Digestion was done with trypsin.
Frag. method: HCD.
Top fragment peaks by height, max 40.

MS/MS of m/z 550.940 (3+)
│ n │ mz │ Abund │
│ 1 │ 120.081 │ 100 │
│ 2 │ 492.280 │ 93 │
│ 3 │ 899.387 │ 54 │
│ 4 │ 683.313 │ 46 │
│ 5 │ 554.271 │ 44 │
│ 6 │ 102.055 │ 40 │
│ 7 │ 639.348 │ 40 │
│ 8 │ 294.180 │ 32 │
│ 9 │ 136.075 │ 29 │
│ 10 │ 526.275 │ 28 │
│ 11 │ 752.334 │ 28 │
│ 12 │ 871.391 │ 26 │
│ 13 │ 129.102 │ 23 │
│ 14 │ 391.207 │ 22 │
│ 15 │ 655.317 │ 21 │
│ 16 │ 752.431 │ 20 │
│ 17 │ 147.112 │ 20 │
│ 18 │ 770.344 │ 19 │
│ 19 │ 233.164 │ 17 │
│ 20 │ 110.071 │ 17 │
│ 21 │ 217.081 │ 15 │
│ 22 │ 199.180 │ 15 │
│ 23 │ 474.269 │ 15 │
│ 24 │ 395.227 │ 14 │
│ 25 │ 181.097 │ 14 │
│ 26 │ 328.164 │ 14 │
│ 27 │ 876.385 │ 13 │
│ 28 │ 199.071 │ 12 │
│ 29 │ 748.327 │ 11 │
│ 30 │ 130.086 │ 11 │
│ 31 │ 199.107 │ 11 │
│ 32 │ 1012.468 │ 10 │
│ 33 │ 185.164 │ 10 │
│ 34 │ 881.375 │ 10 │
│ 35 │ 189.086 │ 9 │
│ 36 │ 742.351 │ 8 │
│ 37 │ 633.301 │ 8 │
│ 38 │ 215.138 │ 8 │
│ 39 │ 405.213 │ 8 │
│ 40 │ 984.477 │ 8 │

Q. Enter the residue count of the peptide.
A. Its length is 13 residues.

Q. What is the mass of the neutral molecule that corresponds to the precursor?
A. 1649.798 Da, the result of (m/z minus 1.00728) times 3.

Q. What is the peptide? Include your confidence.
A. {"RFSYESELFPTFK": "confident, 99%"}

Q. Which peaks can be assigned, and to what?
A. 102.055 = immonium E, 120.081 = immonium F, 129.102 = y1-H2O, 130.086 = y1-NH3, 136.075 = immonium Y, 147.112 = y1, 181.097 = internal-PT-H2O, 189.086 = internal-ES-CO, 199.071 = internal-ES-H2O, 199.107 = internal-PT, 217.081 = internal-ES, 294.180 = y2, 391.207 = b3, 395.227 = y3, 474.269 = y4-H2O, 492.280 = y4, 526.275 = a4, 554.271 = b4, 639.348 = y5, 655.317 = a5, 683.313 = b5, 742.351 = a6, 752.334 = b6-H2O, 752.431 = y6, 770.344 = b6, 871.391 = a7, 881.375 = b7-H2O, 899.387 = b7, 984.477 = a8, 1012.468 = b8